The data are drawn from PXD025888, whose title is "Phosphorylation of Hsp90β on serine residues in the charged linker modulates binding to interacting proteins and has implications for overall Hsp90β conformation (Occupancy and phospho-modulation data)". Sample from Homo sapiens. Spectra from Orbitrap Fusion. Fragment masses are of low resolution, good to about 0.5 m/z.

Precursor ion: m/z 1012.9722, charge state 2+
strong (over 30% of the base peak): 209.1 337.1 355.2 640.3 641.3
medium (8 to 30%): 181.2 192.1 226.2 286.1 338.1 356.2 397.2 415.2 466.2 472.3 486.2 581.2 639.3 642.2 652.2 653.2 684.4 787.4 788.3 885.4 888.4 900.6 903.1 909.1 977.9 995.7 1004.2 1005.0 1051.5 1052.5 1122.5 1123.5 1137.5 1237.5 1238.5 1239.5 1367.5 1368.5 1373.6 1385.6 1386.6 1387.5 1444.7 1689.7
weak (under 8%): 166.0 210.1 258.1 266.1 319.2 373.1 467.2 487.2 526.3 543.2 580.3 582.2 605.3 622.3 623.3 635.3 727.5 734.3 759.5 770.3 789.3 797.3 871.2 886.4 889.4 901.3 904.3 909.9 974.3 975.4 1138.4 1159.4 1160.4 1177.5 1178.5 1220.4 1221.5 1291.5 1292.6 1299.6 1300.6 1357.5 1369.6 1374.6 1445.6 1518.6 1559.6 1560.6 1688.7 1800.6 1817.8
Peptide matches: {"AHQEDAK[+8.0142]DAYTFPQEMK[+8.0142]": "confident"}
Chemical formula: C75[13C]12H129N19[15N]4O30S
Calculated mass: 2023.9280 Da
Backbone bonds with an ion: 15 of 16
From protein: Hemogen (HEMGN, Q9BXL5)
Protein positions: 440-456
Precursor neutral mass: 2023.930 Da
Ions assigned: 181.2 a2; 192.1 b2-NH3; 209.1 b2; 286.1 y2; 319.2 b3-H2O; 337.1 b3; 397.2 y3-H2O; 415.2 y3; 466.2 b4; 467.2 b4+i; 543.2 y4; 581.2 b5; 582.2 b5+i; 622.3 y5-H2O; 623.3 y5-NH3; 635.3 b6-NH3; 640.3 y5; 641.3 y5+i; 652.2 b6; 787.4 y6; 788.3 b7; 789.3 b7+i; 885.4 b8-H2O; 888.4 y7; 889.4 y7+i; 909.1 y15^2; 974.3 b9; 975.4 b9+i; 977.9 y16^2; 1004.2 precursor-H2O^2; 1051.5 y8; 1052.5 y8+i; 1122.5 y9; 1123.5 y9+i; 1137.5 b10; 1138.4 b10+i; 1237.5 y10; 1238.5 b11; 1239.5 b11+i; 1367.5 b12-H2O; 1368.5 b12-NH3; 1369.6 b12-NH3+i; 1373.6 y11; 1374.6 y11+i; 1385.6 b12; 1386.6 b12+i; 1444.7 y12; 1445.6 y12+i; 1559.6 y13; 1688.7 y14